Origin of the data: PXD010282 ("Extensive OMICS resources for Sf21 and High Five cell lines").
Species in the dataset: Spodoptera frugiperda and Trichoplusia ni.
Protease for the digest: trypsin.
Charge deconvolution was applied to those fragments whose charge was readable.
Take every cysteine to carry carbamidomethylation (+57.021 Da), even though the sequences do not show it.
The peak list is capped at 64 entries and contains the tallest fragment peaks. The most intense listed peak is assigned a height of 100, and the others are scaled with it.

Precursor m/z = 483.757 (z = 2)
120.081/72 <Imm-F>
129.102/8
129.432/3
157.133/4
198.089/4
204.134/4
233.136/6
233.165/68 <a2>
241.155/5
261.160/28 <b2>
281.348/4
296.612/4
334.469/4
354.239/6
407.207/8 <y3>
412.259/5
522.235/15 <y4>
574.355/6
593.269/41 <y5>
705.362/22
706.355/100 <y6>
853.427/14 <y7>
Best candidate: LFIADMTR [0.99]
PTMs: none
Elemental formula: C43H71N11O12S
Intensity explained: 81%
Bond coverage: 5 of 7
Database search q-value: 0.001